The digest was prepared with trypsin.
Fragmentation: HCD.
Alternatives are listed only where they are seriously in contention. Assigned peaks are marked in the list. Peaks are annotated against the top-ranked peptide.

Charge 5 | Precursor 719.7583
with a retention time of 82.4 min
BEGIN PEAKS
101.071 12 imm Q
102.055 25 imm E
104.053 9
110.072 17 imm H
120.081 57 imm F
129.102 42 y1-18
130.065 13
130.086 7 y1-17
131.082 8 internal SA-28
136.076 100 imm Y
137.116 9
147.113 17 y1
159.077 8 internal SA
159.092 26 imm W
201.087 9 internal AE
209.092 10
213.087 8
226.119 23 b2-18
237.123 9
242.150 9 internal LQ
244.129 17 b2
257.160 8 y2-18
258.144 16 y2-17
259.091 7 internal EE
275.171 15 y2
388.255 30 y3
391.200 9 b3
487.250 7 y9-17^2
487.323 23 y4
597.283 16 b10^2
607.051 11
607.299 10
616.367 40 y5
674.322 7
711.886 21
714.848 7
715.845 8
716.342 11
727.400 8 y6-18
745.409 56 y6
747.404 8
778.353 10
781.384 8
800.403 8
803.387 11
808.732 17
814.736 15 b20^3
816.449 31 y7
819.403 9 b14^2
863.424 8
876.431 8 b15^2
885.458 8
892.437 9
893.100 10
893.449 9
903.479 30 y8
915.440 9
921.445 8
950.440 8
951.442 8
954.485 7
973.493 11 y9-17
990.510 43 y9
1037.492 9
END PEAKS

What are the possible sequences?
DKFESSFSHKPSLFNKFWQTYSSAEEVLQK
Confidence: near certain
Lower-ranked matches: none

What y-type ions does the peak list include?
y1, y2, y3, y4, y5, y6, y7, y8 and y9.

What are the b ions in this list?
b2, b3, b10, b14, b15 and b20.